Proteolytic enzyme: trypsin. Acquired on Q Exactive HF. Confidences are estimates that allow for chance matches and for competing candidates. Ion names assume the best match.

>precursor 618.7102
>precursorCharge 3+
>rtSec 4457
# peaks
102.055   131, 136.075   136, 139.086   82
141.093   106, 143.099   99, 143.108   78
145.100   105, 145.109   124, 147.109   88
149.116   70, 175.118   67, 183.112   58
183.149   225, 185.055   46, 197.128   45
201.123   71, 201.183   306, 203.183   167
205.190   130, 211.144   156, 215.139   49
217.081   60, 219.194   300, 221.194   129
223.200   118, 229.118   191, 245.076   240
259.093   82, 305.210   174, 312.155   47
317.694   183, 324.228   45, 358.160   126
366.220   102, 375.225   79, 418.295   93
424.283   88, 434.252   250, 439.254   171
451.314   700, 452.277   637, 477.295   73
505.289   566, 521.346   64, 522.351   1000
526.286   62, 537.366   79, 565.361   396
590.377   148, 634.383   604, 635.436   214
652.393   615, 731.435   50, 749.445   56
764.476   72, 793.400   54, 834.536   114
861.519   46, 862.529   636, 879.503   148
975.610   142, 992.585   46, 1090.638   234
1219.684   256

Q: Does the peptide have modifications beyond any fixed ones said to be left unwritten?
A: Yes. Present: an iTRAQ 8-plex tag on the N-terminus and an iTRAQ 8-plex tag on K11.

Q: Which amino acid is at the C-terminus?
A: That is lysine (K).

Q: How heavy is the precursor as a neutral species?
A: 1853.109 Da [(m/z − 1.00728) × 3].

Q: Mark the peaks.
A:
y1 451.314
y2 522.351
y3 635.436
y4 764.476
y5 879.503
y6 992.585
b1 452.277
b2 565.361
b3 652.393
b4 749.445
b5 862.529
b6 975.610
b7 1090.638
b8 1219.684
b3-H2O 634.383
b4-H2O 731.435
a1 424.283
a2 537.366
a5 834.536
int(IS-H2O) 183.112
int(PI-CO) 183.149
int(IS) 201.123
int(PI) 211.144
int(DE-CO) 217.081
int(LD) 229.118
int(DE) 245.076
int(PIL) 324.228
int(LDE) 358.160
int(PILD) 439.254
imm(E) 102.055
whole tag 305.210

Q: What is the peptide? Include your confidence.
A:
1) [iTRAQ8plex]-FISPILDEIAK[iTRAQ8plex] (confidence 99%)

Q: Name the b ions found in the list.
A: b1, b2, b3, b4, b5, b6, b7 and b8.